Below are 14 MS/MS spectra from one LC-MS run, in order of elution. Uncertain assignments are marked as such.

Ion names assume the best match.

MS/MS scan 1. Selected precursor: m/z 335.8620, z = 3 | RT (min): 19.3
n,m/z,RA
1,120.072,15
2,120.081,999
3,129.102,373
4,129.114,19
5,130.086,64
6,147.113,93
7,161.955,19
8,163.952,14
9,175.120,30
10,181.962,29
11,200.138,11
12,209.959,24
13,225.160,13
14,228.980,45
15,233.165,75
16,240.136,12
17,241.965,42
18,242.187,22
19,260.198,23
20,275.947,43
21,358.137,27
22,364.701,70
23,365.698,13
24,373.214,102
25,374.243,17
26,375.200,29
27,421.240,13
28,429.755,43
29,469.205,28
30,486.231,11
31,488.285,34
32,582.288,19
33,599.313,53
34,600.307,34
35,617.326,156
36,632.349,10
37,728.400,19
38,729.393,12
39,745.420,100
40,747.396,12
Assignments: 120.081 -> F immonium; 129.102 -> y1-H2O; 130.086 -> y1-NH3; 147.113 -> y1; 233.165 -> a2; 242.187 -> y2-H2O; 260.198 -> y2; 358.137 -> internal-ENN; 364.701 -> y6-NH3^2; 373.214 -> y6^2; 374.243 -> y3; 421.240 -> b7-H2O^2; 429.755 -> y7^2; 486.231 -> internal-KENN; 488.285 -> y4; 599.313 -> y5-H2O; 600.307 -> y5-NH3; 617.326 -> y5; 632.349 -> b5; 728.400 -> y6-NH3; 745.420 -> y6
Match: FLKENNIK
Chance of being right: 99%

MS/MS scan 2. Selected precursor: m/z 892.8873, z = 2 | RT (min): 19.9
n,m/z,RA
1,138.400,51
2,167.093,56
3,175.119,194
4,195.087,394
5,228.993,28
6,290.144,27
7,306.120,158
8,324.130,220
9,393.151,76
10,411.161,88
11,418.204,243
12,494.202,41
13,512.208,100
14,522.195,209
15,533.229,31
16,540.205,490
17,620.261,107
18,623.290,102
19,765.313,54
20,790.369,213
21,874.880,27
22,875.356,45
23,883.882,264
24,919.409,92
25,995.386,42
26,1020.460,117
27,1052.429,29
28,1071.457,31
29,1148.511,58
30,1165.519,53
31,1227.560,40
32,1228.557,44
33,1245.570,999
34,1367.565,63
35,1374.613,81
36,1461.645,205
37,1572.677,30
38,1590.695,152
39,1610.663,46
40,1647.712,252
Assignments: none
Match: not identified

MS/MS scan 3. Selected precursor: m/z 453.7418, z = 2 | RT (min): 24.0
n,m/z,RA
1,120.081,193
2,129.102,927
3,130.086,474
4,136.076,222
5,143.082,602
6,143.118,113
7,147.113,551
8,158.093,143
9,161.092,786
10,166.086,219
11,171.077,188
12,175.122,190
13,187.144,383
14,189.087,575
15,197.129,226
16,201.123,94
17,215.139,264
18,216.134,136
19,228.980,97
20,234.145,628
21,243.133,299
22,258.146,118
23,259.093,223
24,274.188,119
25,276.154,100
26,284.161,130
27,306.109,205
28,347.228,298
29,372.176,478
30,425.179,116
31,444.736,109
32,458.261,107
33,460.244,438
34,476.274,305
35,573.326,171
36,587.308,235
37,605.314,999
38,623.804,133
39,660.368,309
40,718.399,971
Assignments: 129.102 -> y1-H2O; 130.086 -> y1-NH3; 147.113 -> y1; 161.092 -> a2; 171.077 -> b2-H2O; 187.144 -> internal-TI-CO; 189.087 -> b2; 197.129 -> internal-TI-H2O; 201.123 -> internal-IS; 215.139 -> internal-TI; 216.134 -> y2-H2O; 234.145 -> y2; 243.133 -> internal-IE; 259.093 -> internal-EE; 284.161 -> b3-H2O; 347.228 -> y3; 372.176 -> internal-IEE; 444.736 -> p-H2O^2; 458.261 -> y4-H2O; 476.274 -> y4; 587.308 -> y5-H2O; 605.314 -> y5; 718.399 -> y6
Match: STIEEISK
Chance of being right: 99%

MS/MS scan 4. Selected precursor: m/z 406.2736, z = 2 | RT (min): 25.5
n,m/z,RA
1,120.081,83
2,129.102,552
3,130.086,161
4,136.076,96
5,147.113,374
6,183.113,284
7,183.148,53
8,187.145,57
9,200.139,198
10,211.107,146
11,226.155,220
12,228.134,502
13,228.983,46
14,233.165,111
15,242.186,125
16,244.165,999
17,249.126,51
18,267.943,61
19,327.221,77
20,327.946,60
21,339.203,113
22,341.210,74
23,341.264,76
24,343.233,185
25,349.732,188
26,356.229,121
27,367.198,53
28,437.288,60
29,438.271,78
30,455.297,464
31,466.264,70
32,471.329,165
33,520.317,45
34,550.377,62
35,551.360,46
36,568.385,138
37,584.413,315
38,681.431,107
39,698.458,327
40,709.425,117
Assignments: 129.102 -> y1-H2O; 130.086 -> y1-NH3; 147.113 -> y1; 226.155 -> y2-H2O; 242.186 -> b2; 244.165 -> y2; 339.203 -> b3-NH3; 356.229 -> b3; 437.288 -> b4-H2O; 438.271 -> b4-NH3; 455.297 -> b4; 550.377 -> b5-H2O; 551.360 -> b5-NH3; 568.385 -> b5
Match: KLNVIPK
Chance of being right: 65%
Next best: LKNVIPK, probability 15%

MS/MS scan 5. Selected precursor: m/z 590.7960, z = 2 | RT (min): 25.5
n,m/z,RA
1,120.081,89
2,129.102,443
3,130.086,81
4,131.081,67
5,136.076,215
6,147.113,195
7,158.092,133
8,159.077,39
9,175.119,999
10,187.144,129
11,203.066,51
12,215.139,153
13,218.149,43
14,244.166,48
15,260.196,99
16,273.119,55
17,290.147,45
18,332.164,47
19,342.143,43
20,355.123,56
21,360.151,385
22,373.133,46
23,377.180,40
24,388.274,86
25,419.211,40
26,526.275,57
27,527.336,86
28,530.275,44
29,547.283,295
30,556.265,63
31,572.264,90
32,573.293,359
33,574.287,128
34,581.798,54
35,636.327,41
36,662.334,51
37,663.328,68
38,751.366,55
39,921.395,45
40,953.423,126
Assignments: none
Match: no peptide assigned

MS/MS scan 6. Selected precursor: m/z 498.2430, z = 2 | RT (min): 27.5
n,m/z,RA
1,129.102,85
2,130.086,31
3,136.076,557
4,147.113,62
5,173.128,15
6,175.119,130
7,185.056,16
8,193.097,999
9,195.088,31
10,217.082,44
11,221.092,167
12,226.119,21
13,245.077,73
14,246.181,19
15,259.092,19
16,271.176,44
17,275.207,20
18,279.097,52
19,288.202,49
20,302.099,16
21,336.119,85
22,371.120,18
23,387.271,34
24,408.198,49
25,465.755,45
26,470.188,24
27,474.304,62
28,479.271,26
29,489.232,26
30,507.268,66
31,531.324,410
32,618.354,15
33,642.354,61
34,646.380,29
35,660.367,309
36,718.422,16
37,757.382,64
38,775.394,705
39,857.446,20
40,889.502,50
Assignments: 136.076 -> Y immonium; 175.119 -> y1; 193.097 -> a2; 217.082 -> internal-DE-CO; 221.092 -> b2; 245.077 -> internal-DE; 271.176 -> y2-NH3; 279.097 -> internal-YD; 288.202 -> y2; 302.099 -> internal-DEG; 336.119 -> b3; 387.271 -> y3; 474.304 -> y4; 489.232 -> p-H2O^2; 531.324 -> y5; 642.354 -> y6-H2O; 660.367 -> y6; 757.382 -> y7-H2O; 775.394 -> y7
Match: GYDEGSVIR
Chance of being right: 98%

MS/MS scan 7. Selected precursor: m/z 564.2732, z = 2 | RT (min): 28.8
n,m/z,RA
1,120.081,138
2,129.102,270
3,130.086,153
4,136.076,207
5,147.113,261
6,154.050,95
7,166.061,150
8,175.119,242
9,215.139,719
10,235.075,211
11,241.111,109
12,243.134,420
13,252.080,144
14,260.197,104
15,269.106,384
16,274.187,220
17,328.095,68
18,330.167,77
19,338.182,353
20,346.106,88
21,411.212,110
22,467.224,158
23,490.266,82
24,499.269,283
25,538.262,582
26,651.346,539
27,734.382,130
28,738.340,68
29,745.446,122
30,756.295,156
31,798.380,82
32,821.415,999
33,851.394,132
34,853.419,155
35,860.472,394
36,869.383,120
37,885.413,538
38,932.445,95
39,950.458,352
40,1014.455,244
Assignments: none
Match: unidentified

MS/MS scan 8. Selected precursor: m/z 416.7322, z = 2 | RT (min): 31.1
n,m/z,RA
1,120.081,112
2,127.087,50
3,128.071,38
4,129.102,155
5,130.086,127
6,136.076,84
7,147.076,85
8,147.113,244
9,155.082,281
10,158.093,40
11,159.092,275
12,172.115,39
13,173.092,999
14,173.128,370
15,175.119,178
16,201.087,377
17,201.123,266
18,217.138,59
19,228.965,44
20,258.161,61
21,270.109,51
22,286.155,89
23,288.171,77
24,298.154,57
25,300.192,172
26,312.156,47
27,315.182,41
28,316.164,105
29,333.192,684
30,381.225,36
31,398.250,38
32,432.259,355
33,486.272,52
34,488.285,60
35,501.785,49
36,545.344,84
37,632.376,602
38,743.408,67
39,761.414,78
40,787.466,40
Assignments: 129.102 -> y1-H2O; 130.086 -> y1-NH3; 147.113 -> y1; 159.092 -> W immonium; 173.092 -> a2; 173.128 -> internal-SL-CO; 201.087 -> b2; 201.123 -> internal-SL; 258.161 -> internal-VW-CO; 270.109 -> b3-H2O; 286.155 -> internal-VW; 300.192 -> internal-SLV; 315.182 -> y2-H2O; 316.164 -> y2-NH3; 333.192 -> y2; 432.259 -> y3; 486.272 -> internal-SLVW; 545.344 -> y4; 632.376 -> y5; 743.408 -> y6-H2O; 761.414 -> y6
Match: AESLVWK
Chance of being right: 99%

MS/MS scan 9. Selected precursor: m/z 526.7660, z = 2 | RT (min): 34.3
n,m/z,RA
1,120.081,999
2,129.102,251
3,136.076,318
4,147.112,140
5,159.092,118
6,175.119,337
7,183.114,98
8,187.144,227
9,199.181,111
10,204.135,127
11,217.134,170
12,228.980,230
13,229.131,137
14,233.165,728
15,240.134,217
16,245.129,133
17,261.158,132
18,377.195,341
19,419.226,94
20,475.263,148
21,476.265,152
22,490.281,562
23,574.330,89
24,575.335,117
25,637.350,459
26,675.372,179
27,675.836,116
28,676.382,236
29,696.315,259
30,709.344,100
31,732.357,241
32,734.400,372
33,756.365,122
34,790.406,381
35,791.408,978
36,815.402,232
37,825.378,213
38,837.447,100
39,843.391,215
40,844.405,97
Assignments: 129.102 -> y1-H2O; 136.076 -> Y immonium; 147.112 -> y1; 204.135 -> y2; 240.134 -> b3-H2O; 696.315 -> y6
Match: GSLVYDVDGK
Chance of being right: 70%

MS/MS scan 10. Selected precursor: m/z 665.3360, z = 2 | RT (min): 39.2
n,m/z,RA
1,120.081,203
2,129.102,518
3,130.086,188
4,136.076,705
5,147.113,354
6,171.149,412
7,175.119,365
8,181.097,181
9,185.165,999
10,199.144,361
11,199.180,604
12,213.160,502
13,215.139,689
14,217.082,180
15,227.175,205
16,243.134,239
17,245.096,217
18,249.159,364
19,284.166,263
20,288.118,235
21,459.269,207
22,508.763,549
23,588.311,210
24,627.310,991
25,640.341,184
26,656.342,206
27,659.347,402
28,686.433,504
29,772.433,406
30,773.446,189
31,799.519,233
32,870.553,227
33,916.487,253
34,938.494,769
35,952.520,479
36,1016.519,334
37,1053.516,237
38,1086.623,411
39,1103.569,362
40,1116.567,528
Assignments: 136.076 -> Y immonium; 175.119 -> y1; 249.159 -> a2; 627.310 -> y5; 656.342 -> p-H2O^2; 938.494 -> y8; 1053.516 -> y9
Match: IYDPTLPPEER
Chance of being right: 80%

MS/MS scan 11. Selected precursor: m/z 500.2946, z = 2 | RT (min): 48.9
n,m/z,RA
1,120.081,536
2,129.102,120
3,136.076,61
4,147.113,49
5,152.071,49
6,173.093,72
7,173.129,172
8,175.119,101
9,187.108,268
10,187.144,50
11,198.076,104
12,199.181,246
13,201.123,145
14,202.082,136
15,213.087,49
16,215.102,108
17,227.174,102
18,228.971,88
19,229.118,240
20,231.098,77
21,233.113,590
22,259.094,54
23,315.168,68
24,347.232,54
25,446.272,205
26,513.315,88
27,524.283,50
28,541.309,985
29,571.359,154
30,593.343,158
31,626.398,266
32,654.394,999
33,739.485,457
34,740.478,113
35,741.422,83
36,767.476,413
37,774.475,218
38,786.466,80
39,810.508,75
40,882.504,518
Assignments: 199.181 -> internal-IL-CO; 201.123 -> internal-LD-CO; 215.102 -> y2-H2O; 227.174 -> internal-IL; 229.118 -> internal-LD; 233.113 -> y2; 513.315 -> a5; 524.283 -> b5-NH3; 541.309 -> b5; 626.398 -> a6; 654.394 -> b6; 739.485 -> a7; 767.476 -> b7; 882.504 -> b8
Match: RVVGEILDV
Chance of being right: 80%

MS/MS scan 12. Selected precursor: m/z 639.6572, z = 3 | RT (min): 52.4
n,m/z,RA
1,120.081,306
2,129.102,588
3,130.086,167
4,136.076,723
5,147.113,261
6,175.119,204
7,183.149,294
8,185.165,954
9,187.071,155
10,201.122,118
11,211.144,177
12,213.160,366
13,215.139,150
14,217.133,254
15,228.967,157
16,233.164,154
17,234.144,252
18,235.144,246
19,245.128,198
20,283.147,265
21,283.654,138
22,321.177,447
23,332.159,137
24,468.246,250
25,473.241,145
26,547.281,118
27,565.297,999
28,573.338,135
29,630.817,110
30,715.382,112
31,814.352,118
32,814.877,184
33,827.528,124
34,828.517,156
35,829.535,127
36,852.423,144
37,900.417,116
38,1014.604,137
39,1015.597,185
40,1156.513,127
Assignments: none
Match: not identified

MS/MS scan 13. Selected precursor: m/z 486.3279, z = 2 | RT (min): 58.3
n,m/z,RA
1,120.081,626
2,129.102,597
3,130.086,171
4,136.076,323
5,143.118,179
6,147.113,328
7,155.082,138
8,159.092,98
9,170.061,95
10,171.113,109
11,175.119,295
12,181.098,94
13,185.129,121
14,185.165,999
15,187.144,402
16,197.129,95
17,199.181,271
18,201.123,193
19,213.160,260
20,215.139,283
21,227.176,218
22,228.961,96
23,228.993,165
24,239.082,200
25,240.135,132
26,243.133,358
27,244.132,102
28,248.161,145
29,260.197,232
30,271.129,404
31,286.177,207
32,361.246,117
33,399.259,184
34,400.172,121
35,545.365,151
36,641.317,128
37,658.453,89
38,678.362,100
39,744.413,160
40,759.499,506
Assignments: 129.102 -> y1-H2O; 130.086 -> y1-NH3; 147.113 -> y1; 185.165 -> a2; 213.160 -> b2; 248.161 -> y2; 286.177 -> internal-TLA; 361.246 -> y3; 399.259 -> internal-LTLA; 545.365 -> y5; 658.453 -> y6; 759.499 -> y7
Match: VLTLALLTK
Chance of being right: 95%

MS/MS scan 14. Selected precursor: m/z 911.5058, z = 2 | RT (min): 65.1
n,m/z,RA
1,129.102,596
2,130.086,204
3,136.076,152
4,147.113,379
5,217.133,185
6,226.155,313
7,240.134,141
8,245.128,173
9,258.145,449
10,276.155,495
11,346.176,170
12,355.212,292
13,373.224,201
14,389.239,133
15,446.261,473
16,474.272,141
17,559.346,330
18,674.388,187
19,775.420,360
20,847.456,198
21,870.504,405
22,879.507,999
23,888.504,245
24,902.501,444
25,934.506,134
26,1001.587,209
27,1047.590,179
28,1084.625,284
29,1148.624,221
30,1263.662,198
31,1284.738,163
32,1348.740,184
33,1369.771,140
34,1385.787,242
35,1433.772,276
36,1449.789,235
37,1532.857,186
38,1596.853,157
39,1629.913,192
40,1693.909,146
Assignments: 129.102 -> y1-H2O; 130.086 -> y1-NH3; 147.113 -> y1; 258.145 -> y2-H2O; 276.155 -> y2; 389.239 -> y3; 674.388 -> y6-H2O; 847.456 -> y14^2; 879.507 -> p-CH4SO^2; 902.501 -> p-H2O^2; 1369.771 -> b12-CH4SO; 1433.772 -> b12; 1629.913 -> y14-CH4SO; 1693.909 -> y14
Match: KLEEIM[+15.9949]LEKGFVLEK
Chance of being right: 80%

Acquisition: The sample: organism: Metallosphaera javensis and Candidatus Micrarchaeota ARM-1; material: whole cells; treatment: co-culture with symbiont ARM-1. The protease here was trypsin. Peptides were fragmented with HCD and the spectra were recorded on Orbitrap Exploris 480.